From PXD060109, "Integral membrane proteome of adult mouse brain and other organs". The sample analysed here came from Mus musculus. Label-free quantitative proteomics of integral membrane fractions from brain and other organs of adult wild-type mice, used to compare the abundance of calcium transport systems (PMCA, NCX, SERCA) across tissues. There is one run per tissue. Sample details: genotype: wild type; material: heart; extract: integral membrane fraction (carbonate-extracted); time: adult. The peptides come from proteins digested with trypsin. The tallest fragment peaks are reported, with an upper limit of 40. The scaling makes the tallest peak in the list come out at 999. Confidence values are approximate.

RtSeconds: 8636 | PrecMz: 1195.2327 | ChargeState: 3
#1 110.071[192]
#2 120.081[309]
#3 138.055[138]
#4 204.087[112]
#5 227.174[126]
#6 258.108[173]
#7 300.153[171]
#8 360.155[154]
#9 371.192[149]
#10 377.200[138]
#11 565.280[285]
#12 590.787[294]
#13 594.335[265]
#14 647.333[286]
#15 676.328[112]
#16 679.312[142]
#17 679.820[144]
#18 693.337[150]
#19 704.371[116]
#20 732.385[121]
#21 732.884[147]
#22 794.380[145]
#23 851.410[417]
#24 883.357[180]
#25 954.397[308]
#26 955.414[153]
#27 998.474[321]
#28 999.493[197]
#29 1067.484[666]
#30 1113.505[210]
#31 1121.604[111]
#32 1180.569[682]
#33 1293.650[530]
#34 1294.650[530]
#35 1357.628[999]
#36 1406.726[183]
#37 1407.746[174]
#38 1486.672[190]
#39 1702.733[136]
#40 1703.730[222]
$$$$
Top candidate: AMEDAHLDAILILGEAFASEEPFDFGTQSTTEK
ID confidence: 99%
Mods: none
Formula: C158H239N37O56S
Error: +1.4 ppm
Matched intensity: 86%
Backbone bonds with an ion: 17 of 32
Species: Mus musculus
Observed mass: 3582.676 Da
Ion assignments:
y12: 1357.628
b11: 1180.569
b10: 1067.484
b12 iso1: 1294.650
b12: 1293.650
y8: 851.410
y9: 998.474
imm. F: 120.081
b9: 954.397
b11^2: 590.787
b12^2: 647.333
y5: 565.280
y15 iso1: 1703.730
y10: 1113.505
imm. H: 110.071
y13: 1486.672
b13: 1406.726
b8: 883.357
int. GEA: 258.108
int. LDA: 300.153
int. PFD: 360.155
y6: 693.337
int. LGEA: 371.192
b14^2 iso1: 732.884
y7: 794.380
y12^2: 679.312
y3: 377.200
y15: 1702.733
int. IL: 227.174
b14^2: 732.385
y6-17: 676.328